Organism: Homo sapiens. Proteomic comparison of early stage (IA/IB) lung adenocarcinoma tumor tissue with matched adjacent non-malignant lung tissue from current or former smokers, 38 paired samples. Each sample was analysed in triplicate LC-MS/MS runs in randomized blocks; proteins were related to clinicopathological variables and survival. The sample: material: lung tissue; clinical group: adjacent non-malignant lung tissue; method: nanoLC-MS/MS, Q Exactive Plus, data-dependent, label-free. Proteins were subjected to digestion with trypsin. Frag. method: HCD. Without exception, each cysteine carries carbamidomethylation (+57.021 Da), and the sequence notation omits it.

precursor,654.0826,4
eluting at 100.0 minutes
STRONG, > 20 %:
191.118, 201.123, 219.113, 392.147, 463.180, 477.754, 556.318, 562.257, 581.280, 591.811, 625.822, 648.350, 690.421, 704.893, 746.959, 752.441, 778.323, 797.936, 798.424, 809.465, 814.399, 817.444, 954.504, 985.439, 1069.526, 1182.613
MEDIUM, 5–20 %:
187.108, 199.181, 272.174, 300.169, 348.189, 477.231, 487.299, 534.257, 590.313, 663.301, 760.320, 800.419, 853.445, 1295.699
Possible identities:
  AFEN[+0.9840]VTDLQWLILDHNLLENSK | 99%
Precursor error: -4.2 ppm; Share of listed intensity explained: 67%; Protein: Lumican (LUM, P51884); Neutral mass: 2612.301 Da
Annotated peaks:
348.19,y3
477.23,y4
590.31,y5
817.44,y7
954.50,y8
477.75,y8^2
1069.53,y9
1182.61,y10
591.81,y10^2
1295.70,y11
648.35,y11^2
704.89,y12^2
797.94,y13^2
219.11,b2
463.18,b4
562.26,b5
663.30,b6
778.32,b7
800.42,y7-17
853.45,y14-17^2
760.32,b7-18
191.12,a2
534.26,a5
201.12,int(VT)
272.17,int(WL-28)
300.17,int(WL)
392.15,int(FEN[+0.9840])